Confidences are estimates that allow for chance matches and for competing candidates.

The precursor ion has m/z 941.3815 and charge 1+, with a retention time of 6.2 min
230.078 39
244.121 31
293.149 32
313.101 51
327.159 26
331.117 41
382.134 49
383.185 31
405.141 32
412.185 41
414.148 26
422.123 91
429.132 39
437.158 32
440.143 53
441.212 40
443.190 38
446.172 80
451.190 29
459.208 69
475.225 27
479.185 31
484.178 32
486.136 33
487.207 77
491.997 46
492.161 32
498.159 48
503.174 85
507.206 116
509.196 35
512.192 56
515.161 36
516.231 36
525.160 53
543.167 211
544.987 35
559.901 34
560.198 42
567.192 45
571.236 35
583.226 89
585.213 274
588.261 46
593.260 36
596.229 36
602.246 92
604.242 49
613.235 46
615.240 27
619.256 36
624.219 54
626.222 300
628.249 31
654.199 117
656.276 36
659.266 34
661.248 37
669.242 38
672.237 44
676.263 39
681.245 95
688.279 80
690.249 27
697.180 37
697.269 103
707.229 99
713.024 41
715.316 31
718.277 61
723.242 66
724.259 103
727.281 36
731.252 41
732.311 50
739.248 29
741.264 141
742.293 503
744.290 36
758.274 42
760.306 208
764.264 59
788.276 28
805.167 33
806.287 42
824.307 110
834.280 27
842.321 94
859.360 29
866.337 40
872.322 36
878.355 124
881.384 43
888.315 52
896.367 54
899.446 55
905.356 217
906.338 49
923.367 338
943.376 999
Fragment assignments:
- 512.192: y5
- 626.222: y6 +N
- 741.264: y7 +D
- 842.321: y8 +T
- 487.207: b5
- 602.246: b6 +D
- 659.266: b7 +G
- 760.306: b8 +T
- 437.158: y4-H2O
- 723.242: y7-H2O
- 724.259: y7-NH3
- 824.307: y8-H2O
- 412.185: b4-H2O
- 585.213: b6-NH3
- 742.293: b8-H2O
- 732.311: a8
- 923.367: precursor-H2O
- 230.078: internal GDG
- 331.117: internal TDN
Proposed sequence: VTDNGDGTY (confidence 99%)
Theoretical neutral mass: 940.3774 Da | Error: -3.4 ppm | Bonds covered: 8 of 8 | Protein: Filamin-C (FLNC, Q14315) | Position in protein: 1304-1312 | Organism: Homo sapiens | Neutral mass: 940.374 Da

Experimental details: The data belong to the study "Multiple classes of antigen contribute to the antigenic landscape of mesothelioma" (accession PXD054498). Material from Homo sapiens was analysed. Recorded for this sample: material: pleural effusion cells; clinical group: epithelioid malignant pleural mesothelioma; extract: HLA class I peptides (W6/32 immunoprecipitation). Protease treatment was omitted before the peptides were measured. Acquired on Bruker Daltonics timsTOF series.